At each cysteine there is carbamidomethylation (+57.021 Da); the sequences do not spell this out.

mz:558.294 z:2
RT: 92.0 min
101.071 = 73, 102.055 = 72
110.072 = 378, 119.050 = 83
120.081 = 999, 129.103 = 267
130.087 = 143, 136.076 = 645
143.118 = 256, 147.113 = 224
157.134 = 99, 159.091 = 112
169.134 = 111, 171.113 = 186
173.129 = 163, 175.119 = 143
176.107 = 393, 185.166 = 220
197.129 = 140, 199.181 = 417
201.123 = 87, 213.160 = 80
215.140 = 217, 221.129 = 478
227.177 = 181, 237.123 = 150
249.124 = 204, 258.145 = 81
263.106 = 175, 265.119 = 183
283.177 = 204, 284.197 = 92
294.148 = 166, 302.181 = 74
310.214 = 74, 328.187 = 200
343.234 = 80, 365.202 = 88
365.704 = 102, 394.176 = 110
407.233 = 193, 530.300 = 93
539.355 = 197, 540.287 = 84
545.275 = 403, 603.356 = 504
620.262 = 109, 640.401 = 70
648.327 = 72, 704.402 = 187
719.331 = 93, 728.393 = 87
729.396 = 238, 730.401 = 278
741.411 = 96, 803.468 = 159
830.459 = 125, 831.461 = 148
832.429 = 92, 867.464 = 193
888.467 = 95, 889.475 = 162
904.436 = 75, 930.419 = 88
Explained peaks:
147.113,y(1)
294.148,y(2)
407.233,y(3)
603.356,y(5)
302.181,y(5)^2+
704.402,y(6)
867.464,y(7)
249.124,b(2)
129.103,y(1)-18
130.087,y(1)-17
343.234,y(3)-64
539.355,y(5)-64
640.401,y(6)-64
803.468,y(7)-64
394.176,b(3)-18
221.129,a(2)
310.214,int(PVI)
120.081,immonium F
136.076,immonium Y
ID: FTYTPVIM(ox)K (0.85); else FTYTPVLM(ox)K (0.15)
PTMs: oxidation on M8
Intensity explained: 41%
Observed mass: 1114.573 Da
Residues the ladder does not order: F1-T2, P5-V6

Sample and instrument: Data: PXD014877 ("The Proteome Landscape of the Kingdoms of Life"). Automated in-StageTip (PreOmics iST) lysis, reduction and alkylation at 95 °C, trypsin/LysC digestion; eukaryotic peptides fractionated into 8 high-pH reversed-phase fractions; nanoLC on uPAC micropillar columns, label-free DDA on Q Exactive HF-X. For digestion, trypsin was used. Fragmentation by HCD.